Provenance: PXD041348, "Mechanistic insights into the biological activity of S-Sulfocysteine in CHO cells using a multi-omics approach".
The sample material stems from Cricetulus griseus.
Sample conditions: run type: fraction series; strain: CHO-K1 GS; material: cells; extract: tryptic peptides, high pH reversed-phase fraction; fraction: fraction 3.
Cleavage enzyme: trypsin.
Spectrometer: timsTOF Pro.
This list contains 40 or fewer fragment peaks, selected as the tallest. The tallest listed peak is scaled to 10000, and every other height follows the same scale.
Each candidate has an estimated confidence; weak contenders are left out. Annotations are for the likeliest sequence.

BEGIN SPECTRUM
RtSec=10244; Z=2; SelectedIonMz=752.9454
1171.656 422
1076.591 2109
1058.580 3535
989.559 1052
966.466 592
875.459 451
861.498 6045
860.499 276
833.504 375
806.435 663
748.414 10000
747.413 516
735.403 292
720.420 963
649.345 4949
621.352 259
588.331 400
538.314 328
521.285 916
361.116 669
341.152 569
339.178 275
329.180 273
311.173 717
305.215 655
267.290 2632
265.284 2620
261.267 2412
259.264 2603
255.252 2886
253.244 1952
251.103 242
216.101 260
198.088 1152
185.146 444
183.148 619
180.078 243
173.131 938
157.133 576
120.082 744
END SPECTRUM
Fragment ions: 521.285: b(2) +(tmtpro)-TD, 649.345: b(3) +Q, 748.414: b(4) +V, 861.498: b(5) +I, 989.559: b(6) +Q, 1076.591: b(7) +S, 1058.580: b(7)-18, 1171.656: b(8)-18, 621.352: a(3), 720.420: a(4), 833.504: a(5), 311.173: internal-IQS-18, 329.180: internal-IQS, 305.215: whole tag
Leading candidate: (tmtpro)-TDQVIQSLIAL (very strong, 98%)
PTMs: a TMTpro tag on the N-terminus
Calculated monoisotopic mass: 1503.8833 Da
Precursor mass error: -4.7 ppm
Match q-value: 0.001
Neutral mass: 1503.876 Da
Order not fixed by the main ion series: T1-D2, L8-L11